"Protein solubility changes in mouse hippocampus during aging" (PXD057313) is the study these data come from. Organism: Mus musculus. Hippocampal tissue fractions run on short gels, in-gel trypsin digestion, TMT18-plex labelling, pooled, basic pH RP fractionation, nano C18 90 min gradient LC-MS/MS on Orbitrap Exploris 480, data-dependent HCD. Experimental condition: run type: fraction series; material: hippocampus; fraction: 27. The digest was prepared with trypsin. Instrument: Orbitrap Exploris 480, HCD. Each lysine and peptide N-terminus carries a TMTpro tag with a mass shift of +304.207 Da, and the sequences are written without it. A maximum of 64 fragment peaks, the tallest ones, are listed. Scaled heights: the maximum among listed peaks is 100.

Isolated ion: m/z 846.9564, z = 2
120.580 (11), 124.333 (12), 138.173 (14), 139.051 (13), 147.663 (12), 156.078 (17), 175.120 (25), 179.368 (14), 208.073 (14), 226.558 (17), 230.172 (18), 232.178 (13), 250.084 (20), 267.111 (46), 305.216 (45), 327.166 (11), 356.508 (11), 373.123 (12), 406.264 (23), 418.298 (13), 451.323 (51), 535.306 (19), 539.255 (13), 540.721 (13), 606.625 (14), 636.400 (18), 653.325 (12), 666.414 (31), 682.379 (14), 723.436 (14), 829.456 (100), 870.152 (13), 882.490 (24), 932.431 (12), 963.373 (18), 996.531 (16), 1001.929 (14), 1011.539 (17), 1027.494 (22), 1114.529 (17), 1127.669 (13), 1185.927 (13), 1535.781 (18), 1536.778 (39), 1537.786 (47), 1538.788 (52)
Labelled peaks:
mz,ion
451.323,y1
666.414,y3
882.490,y5
1011.539,y6
406.264,b1
535.306,b2
682.379,b3
1027.494,b6
1114.529,b7
305.216,intact tag
Best match: TEFESESQK (high)
Modified residues: only the fixed ones; Formula: C61[13C]14H119N13[15N]4O26; Calculated monoisotopic mass: 1691.8863 Da; Matched intensity: 26%; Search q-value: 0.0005; Residues the ladder does not order: S5-E6